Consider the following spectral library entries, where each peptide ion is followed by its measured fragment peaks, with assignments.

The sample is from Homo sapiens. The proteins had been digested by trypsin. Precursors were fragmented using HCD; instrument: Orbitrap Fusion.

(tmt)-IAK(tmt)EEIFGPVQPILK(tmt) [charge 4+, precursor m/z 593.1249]
    101.071 | 6 (Imm-Q)
    120.081 | 7 (Imm-F)
    155.082 | 3 (internal-GP)
    169.134 | 8 (internal-PV-CO)
    173.460 | 7
    183.149 | 13 (internal-PI-CO)
    197.129 | 3 (internal-PV)
    211.144 | 6 (internal-PI)
    226.155 | 2
    230.170 | 6 (tag ion)
    254.149 | 1 (internal-GPV)
    325.186 | 4 (internal-PVQ)
    343.254 | 2 (b(1))
    350.252 | 10 (y(4)(2+))
    355.070 | 3
    376.275 | 20 (y(1))
    382.209 | 2 (internal-GPVQ)
    405.276 | 4
    450.799 | 2 (b(4)(2+))
    458.281 | 1
    488.357 | 1
    489.360 | 41 (y(2))
    501.321 | 2
    505.318 | 1
    514.819 | 2
    515.321 | 19 (b(5)(2+))
    557.866 | 5
    562.858 | 4 (b(6)-H2O(2+))
    571.364 | 2
    571.863 | 28 (b(6)(2+))
    602.444 | 11 (y(3))
    631.401 | 4
    636.395 | 1 (b(7)-H2O(2+))
    644.896 | 2
    645.398 | 25 (b(7)(2+))
    651.914 | 1
    659.907 | 1
    664.907 | 1 (b(8)-H2O(2+))
    673.407 | 8
    673.908 | 100 (b(8)(2+))
    698.493 | 2
    699.439 | 1
    699.497 | 68 (y(4))
    722.436 | 6 (b(9)(2+))
    757.467 | 1
    757.971 | 15
    771.469 | 3
    771.969 | 26 (b(10)(2+))
    780.482 | 6
    809.540 | 1
    810.531 | 7 (y(5)-NH3)
    812.514 | 2
    819.448 | 1
    822.000 | 4
    827.559 | 2 (y(5))
    835.998 | 20 (b(11)(2+))
    974.542 | 1
    1029.632 | 2 (b(5))
    1142.719 | 2 (b(6))
    1289.795 | 2 (b(7))
    1346.811 | 2 (b(8))
Estimated probability: 99%

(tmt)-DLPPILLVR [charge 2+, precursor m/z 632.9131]
    102.055 | 13
    110.071 | 10
    120.081 | 52
    133.043 | 13
    136.076 | 29
    149.521 | 11
    149.527 | 14
    149.533 | 20
    149.540 | 29
    149.546 | 69
    149.554 | 43
    149.559 | 34
    149.566 | 18
    159.092 | 24
    173.460 | 47
    175.119 | 41 (y(1))
    185.091 | 13
    195.076 | 12
    213.087 | 11
    230.170 | 70 (tag ion)
    248.180 | 29
    343.254 | 12
    345.196 | 53 (b(1))
    353.145 | 27
    367.209 | 10
    376.275 | 100
    409.179 | 11
    429.142 | 13
    430.287 | 12 (a(2))
    436.228 | 10
    447.313 | 18
    456.339 | 19
    458.281 | 38 (b(2))
    473.328 | 13
    477.325 | 13
    489.360 | 52
    505.321 | 13
    507.319 | 10
    546.383 | 10
    618.312 | 16
    636.429 | 28
    654.858 | 22
    667.435 | 23
    707.469 | 13
    710.490 | 11 (y(6))
    719.386 | 15
    721.365 | 13
    722.368 | 18
    733.412 | 49
    763.410 | 16
    765.472 | 32 (b(5))
    775.930 | 13
    807.546 | 74 (y(7))
    833.442 | 15
    847.430 | 10
    870.990 | 10
    878.556 | 22 (b(6))
    920.628 | 49 (y(8))
    991.640 | 14 (b(7))
    1035.654 | 15
    1106.689 | 18
    1107.695 | 47
    1109.705 | 27
    1110.695 | 24
Estimated probability: 99%